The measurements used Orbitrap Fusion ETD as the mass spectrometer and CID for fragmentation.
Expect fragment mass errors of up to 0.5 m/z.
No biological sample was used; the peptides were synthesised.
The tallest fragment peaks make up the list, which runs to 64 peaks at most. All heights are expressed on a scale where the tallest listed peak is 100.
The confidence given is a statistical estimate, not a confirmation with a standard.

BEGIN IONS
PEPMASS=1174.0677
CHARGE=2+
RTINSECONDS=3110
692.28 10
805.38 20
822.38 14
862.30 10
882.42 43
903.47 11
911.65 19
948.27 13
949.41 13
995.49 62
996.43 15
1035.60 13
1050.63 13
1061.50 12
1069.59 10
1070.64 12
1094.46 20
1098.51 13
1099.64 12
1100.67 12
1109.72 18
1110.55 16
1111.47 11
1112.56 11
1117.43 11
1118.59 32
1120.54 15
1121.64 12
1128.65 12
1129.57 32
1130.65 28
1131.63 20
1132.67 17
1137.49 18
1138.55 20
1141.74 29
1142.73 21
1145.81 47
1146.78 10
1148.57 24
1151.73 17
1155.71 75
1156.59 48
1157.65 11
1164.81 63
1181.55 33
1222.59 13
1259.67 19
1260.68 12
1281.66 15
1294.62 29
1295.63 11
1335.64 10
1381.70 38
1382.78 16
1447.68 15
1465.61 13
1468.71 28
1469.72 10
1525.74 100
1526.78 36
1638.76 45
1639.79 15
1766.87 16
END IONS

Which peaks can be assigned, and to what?
y7 882.42
y8 995.49
y9 1094.46
y10 1181.55
y11 1294.62
y12 1381.70
y13 1468.71
y14 1525.74
y15 1638.76
y16 1766.87
y20^2+ 1100.67
b7 822.38
b14 1465.61
b6-NH3 692.28
b7-NH3 805.38
b8-NH3 862.30
b9-NH3 949.41
b11-H2O 1148.57
b13-NH3 1335.64
b14-H2O 1447.68
a11 1138.55
parent-H2O^2+ 1164.81
y8 M+1 996.43
y11 M+1 1295.63
y12 M+1 1382.78
y13 M+1 1469.72
y14 M+1 1526.78
y15 M+1 1639.79

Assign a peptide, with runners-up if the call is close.
FGDNFQLGSSISVIC[+57.0215]EEGFIK
How sure: 99%

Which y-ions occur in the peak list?
y7, y8, y9, y10, y11, y12, y13, y14, y15, y16 and y20.

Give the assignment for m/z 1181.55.
At m/z 1181.55: y10, corresponding to the last 10 residues (SVICEEGFIK), charge 1+.

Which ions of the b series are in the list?
b7 and b14.